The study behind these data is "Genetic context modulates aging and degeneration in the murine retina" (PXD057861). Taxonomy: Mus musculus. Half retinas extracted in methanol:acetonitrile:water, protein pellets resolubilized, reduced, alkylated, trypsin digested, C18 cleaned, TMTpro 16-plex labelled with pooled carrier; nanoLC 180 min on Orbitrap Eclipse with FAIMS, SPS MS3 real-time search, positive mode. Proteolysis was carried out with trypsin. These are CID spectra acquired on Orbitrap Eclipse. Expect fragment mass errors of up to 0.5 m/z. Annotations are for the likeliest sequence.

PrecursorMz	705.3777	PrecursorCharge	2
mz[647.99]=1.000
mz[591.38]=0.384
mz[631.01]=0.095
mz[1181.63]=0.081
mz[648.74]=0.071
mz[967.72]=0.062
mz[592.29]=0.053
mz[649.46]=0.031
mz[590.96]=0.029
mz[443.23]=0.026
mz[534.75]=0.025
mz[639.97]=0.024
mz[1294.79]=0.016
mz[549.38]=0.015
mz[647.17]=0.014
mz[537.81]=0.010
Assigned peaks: {"549.38": "b2", "1181.63": "b7", "1294.79": "b8"}
Putative peptide: [TMTpro]-MIPC[Carbamidomethyl]DFLIP [0.90]
Molecular formula: C59[13C]7H105N11[15N]2O16S2
Monoisotopic mass: 1408.7419 Da
Matched intensity: 6%
Bonds covered: 3 of 8
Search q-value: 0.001
Measured neutral mass: 1408.741 Da
Peptide ends: one end was not made by the enzyme
Order not shown by the fragments: M1-I2, P3-L7